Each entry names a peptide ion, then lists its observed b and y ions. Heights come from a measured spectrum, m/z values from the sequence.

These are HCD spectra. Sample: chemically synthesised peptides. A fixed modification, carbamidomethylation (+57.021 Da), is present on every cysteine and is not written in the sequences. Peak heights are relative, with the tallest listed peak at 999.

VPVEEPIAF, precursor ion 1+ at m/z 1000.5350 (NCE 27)
197.128/120 [b2+]
237.123/40 [y2+]
296.197/70 [b3+]
350.207/20 [y3+]
425.239/200 [b4+]
447.260/679 [y4+]
554.282/999 [b5+]
576.303/90 [y5+]
651.335/140 [b6+]
705.345/20 [y6+]
764.419/310 [b7+]
835.456/310 [b8+]
901.467/100 [y8+]

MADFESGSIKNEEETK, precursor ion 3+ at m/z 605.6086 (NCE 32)
147.113/190 [y1+]
203.085/450 [b2+]
248.160/480 [y2+]
318.112/260 [b3+]
377.203/80 [y3+]
439.217/40 [y7++]
495.759/20 [y8++]
506.246/100 [y4+]
539.275/30 [y9++]
567.786/110 [y10++]
611.302/490 [y11++]
635.288/70 [y5+]
675.823/360 [y12++]
749.357/749 [y13++]
806.870/999 [y14++]
842.389/889 [y15++]
877.426/230 [y7+]
990.510/80 [y8+]
1077.542/80 [y9+]
1134.564/140 [y10+]
1221.596/230 [y11+]
1350.638/70 [y12+]

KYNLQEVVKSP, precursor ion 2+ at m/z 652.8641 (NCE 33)
116.071/647 [y1+]
203.103/999 [y2+]
292.166/78 [b2+]
331.198/216 [y3+]
388.701/59 [b6++]
406.208/78 [b3+]
430.266/20 [y4+]
438.235/39 [b7++]
519.293/78 [b4+]
595.332/529 [b10++]
647.351/118 [b5+]
776.394/294 [b6+]
875.462/470 [b7+]
899.520/59 [y8+]
974.531/647 [b8+]
1013.563/39 [y9+]
1102.625/137 [b9+]
1176.626/20 [y10+]
1189.658/39 [b10+]

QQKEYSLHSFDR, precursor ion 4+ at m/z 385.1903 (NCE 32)
175.119/420 [y1+]
290.146/130 [y2+]
331.156/599 [y5++]
385.219/90 [b3+]
387.698/90 [y6++]
431.214/220 [y7++]
437.214/280 [y3+]
512.746/90 [y8++]
524.246/999 [y4+]
577.267/30 [y9++]
641.315/20 [y10++]
661.305/360 [y5+]
774.389/40 [y6+]
861.421/60 [y7+]
1024.485/20 [y8+]

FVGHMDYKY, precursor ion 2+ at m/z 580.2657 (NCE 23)
182.081/360 [y1+]
247.144/370 [b2+]
304.166/60 [b3+]
310.176/260 [y2+]
428.687/120 [y6++]
441.224/180 [b4+]
457.197/729 [y7++]
473.239/729 [y3+]
489.729/889 [b8++]
506.731/190 [y8++]
572.265/230 [b5+]
588.266/90 [y4+]
687.292/999 [b6+]
719.307/210 [y5+]
850.355/899 [b7+]
856.366/110 [y6+]
913.387/989 [y7+]
978.450/240 [b8+]
1012.456/60 [y8+]

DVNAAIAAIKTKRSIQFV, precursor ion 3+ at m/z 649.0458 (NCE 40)
118.086/200 [y1+]
215.103/999 [b2+]
265.155/320 [y2+]
329.146/749 [b3+]
393.213/50 [y3+]
400.183/260 [b4+]
471.220/80 [b5+]
484.282/30 [b10++]
553.838/170 [y9++]
610.380/120 [y10++]
645.898/150 [y11++]
681.417/440 [y12++]
737.959/250 [y13++]
749.430/230 [y6+]
773.477/240 [y14++]
808.996/140 [y15++]
866.017/190 [y16++]
877.525/250 [y7+]
978.573/749 [y8+]
1106.668/949 [y9+]
1219.752/380 [y10+]
1290.789/330 [y11+]
1361.826/320 [y12+]

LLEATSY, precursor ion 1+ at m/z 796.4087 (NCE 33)
182.081/130 [y1+]
227.175/999 [b2+]
269.113/390 [y2+]
356.218/629 [b3+]
370.161/90 [y3+]
427.255/210 [b4+]
441.198/30 [y4+]
528.303/60 [b5+]
570.241/20 [y5+]
615.335/20 [b6+]

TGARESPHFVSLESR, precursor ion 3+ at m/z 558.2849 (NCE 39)
159.076/190 [b2+]
175.119/529 [y1+]
230.114/80 [b3+]
262.151/619 [y2+]
301.648/140 [b6++]
350.175/250 [b7++]
386.215/140 [b4+]
391.194/120 [y3+]
418.704/969 [b8++]
487.756/50 [y8++]
492.238/250 [b9++]
504.278/150 [y4+]
515.257/100 [b5+]
585.289/140 [b11++]
591.310/979 [y5+]
602.289/999 [b6+]
644.320/70 [y11++]
690.378/879 [y6+]
699.342/110 [b7+]
786.400/30 [y14++]
836.401/330 [b8+]
837.446/849 [y7+]
974.505/100 [y8+]